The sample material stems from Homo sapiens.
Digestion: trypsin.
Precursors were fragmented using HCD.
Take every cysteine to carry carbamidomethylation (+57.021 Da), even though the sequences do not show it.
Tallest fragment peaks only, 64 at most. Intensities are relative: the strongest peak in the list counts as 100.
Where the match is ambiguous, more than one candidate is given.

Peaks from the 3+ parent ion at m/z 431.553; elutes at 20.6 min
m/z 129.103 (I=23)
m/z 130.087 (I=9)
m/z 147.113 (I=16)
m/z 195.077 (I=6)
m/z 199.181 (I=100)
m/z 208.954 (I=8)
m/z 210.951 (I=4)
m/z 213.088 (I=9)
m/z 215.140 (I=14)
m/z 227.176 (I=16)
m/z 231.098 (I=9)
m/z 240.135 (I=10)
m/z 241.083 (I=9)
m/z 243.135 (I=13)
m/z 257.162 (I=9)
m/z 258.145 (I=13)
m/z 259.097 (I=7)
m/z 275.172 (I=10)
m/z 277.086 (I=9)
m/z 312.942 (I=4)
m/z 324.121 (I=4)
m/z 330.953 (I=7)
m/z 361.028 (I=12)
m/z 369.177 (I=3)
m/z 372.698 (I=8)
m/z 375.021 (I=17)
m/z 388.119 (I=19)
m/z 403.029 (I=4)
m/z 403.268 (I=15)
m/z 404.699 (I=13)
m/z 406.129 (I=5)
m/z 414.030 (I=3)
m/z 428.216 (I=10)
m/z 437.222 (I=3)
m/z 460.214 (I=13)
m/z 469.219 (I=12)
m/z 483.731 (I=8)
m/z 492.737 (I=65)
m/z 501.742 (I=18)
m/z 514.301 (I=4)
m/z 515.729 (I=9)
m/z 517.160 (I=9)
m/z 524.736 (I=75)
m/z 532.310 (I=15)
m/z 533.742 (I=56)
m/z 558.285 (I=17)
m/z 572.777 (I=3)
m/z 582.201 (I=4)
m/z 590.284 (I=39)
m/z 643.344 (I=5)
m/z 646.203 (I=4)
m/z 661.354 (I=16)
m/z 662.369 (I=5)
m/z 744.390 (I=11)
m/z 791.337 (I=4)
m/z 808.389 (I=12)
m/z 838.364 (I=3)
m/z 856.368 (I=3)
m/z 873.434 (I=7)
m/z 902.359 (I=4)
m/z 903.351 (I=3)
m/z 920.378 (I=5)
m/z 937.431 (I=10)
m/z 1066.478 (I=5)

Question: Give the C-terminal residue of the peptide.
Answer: K = lysine.

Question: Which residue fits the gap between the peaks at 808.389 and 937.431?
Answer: The gap amounts to 129.042; the matching residue is glutamate (E) at residue mass 129.043.

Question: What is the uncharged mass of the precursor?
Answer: 1291.637 Da; that is (m/z − 1.00728) times 3.

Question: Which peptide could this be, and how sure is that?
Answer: {"LIEEM[+15.9949]EEKQK": "99%"}

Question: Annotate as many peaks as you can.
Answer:
mz,ion
147.113,y1
275.172,y2
403.268,y3
532.310,y4
661.354,y5
808.389,y6
404.699,y6^2
937.431,y7
469.219,y7^2
1066.478,y8
533.742,y8^2
590.284,y9^2
227.176,b2
129.103,y1-H2O
130.087,y1-NH3
257.162,y2-H2O
258.145,y2-NH3
514.301,y4-H2O
643.344,y5-H2O
744.390,y6-CH4SO
372.698,y6-CH4SO^2
873.434,y7-CH4SO
437.222,y7-CH4SO^2
460.214,y7-H2O^2
501.742,y8-CH4SO^2
524.736,y8-H2O^2
558.285,y9-CH4SO^2
199.181,a2
215.140,internal-IE-CO
243.135,internal-IE
277.086,internal-EM[+15.9949]
388.119,internal-EEM[+15.9949]-H2O
406.129,internal-EEM[+15.9949]